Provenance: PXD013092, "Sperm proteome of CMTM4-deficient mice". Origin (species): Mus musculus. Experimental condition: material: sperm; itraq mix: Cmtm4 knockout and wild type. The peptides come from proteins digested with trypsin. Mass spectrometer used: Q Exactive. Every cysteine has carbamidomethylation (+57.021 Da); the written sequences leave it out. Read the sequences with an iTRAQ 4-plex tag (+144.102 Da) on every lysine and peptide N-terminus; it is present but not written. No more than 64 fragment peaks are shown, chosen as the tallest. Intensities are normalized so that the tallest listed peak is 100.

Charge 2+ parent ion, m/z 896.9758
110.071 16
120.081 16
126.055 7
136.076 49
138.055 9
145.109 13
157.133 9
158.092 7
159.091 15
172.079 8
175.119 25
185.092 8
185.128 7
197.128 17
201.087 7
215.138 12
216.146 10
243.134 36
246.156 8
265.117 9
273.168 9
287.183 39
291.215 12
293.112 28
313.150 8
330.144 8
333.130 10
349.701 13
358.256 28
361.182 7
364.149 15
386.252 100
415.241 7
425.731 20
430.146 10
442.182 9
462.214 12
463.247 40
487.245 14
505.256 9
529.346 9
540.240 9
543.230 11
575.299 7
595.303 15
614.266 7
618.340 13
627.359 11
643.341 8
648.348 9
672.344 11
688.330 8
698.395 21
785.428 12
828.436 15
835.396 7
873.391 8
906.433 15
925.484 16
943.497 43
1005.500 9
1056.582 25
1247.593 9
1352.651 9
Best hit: AAVPSGASTGIYEALEL
How sure: very strong, 99%
Modified residues: only the fixed ones; Intensity explained: 43%; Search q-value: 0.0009; Precursor neutral mass: 1791.937 Da; Specificity: one end was not made by the enzyme; Residues whose order the peaks leave open: P4-G6, T9-G10, Y12-L17
Fragment assignments: {"216.146": "b1", "287.183": "b2", "386.252": "b3", "627.359": "b6", "698.395": "b7", "785.428": "b8", "943.497": "b10", "1056.582": "b11", "243.134": "y2-H2O", "925.484": "b10-H2O", "358.256": "a3", "313.150": "int(PSGA)", "364.149": "int(YEA)", "136.076": "imm. Y", "145.109": "cleaved tag"}